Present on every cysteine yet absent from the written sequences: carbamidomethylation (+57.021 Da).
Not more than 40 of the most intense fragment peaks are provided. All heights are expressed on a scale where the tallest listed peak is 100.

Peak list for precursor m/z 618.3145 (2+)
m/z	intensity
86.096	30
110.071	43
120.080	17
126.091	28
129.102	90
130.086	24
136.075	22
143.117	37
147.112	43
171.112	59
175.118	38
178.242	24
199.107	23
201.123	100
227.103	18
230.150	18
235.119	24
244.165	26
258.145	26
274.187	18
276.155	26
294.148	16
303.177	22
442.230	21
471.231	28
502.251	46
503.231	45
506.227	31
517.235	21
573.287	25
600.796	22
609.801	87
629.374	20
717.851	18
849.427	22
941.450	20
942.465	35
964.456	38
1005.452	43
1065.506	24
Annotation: 86.096 is imm(L/I) | 129.102 is y1-H2O | 130.086 is y1-NH3 | 136.075 is imm(Y) | 143.117 is a1 | 147.112 is y1 | 171.112 is b1 | 199.107 is int PE-CO | 227.103 is int PE | 244.165 is a2 | 258.145 is y2-H2O | 276.155 is y2 | 502.251 is y4 | 573.287 is y5 | 609.801 is parent-NH3++ | 849.427 is y7 | 964.456 is y8 | 1065.506 is y9
First choice: (+42.01)-KTDYIAPEEK
Probability correct: 0.85
PTMs: acetylation on the N-terminus | Residues whose order the peaks leave open: Y4-I5, P7-E8

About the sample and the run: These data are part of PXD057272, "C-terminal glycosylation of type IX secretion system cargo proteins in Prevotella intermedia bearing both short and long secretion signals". The sample comes from Prevotella intermedia ATCC 25611 = DSM 20706. Sample conditions: strain: ATCC 25611; medium: brain-heart infusion and tryptic soy broth with hemin, vitamin K and cysteine; time: 24 h growth. The protease used was trypsin. The instrument used was Orbitrap Fusion Lumos.